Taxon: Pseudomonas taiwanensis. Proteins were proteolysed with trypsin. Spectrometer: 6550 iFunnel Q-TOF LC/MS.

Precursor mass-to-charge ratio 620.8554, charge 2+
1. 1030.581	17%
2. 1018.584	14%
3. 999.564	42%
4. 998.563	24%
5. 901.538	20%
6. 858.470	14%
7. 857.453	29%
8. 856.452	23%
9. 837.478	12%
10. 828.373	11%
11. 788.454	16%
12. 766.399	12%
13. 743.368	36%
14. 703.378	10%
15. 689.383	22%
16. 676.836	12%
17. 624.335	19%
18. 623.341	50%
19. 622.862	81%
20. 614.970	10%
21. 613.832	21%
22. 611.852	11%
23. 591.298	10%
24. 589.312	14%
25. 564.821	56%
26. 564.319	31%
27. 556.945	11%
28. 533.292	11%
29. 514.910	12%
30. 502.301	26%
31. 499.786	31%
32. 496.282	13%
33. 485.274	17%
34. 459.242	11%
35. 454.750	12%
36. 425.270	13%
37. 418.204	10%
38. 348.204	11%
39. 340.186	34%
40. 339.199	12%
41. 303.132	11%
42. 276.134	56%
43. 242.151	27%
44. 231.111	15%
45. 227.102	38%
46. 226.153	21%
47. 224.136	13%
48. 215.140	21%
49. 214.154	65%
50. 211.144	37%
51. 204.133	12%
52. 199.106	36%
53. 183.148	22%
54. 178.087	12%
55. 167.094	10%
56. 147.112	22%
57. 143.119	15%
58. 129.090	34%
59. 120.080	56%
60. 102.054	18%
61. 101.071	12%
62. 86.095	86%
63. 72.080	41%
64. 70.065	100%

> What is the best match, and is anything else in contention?
1. LPEIVGVELSGK: 99%

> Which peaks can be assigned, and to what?
- 70.07: imm. P
- 72.08: imm. V
- 86.10: imm. L/I
- 102.05: imm. E
- 147.11: y1+
- 183.15: a2+
- 204.13: y2+
- 211.14: b2+
- 340.19: b3+
- 533.29: y5+
- 564.32: y11++
- 611.85: prec-H2O++
- 689.38: y7+
- 788.45: y8+
- 837.48: b8+
- 901.54: y9+
- 1030.58: y10+

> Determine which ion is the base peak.
The identity of the m/z 70.065 peak is imm. P: the immonium ion of proline.

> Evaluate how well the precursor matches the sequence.
The deviation from the calculated m/z of 620.8610 is -9.0 ppm.